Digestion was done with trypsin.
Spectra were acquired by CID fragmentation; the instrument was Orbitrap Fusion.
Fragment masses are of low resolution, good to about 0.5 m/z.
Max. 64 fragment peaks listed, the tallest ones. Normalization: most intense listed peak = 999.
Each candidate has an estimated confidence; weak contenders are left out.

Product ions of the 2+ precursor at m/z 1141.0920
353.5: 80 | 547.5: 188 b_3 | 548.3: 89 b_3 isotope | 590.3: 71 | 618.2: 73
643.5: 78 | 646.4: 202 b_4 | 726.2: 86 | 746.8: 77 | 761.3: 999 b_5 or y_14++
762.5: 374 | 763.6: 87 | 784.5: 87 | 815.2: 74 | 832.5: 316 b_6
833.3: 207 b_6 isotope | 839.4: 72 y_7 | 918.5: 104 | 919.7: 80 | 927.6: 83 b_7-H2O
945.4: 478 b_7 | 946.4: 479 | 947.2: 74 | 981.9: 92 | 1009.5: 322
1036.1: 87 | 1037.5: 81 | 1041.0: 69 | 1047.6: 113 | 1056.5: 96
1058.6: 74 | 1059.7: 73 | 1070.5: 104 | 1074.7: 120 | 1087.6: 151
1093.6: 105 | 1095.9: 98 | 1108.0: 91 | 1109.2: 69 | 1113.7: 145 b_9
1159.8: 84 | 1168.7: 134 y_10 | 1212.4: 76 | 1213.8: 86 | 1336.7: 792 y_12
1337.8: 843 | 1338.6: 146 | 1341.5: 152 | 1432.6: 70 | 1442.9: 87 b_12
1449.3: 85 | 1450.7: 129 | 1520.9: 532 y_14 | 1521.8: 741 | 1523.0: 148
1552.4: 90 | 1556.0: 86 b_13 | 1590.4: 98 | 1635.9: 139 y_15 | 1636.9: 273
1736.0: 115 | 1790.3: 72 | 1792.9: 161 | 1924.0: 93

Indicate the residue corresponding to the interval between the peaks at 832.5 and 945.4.
Gap 112.9: leucine or isoleucine (L/I), residue mass 113.1.

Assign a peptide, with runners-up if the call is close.
(tmt)-EMGVDALPAVMVLSTEFSR - 99%

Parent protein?
Thioredoxin domain-containing protein (PAPYR_6745, A0ABQ8UJ37), residues 200 to 218.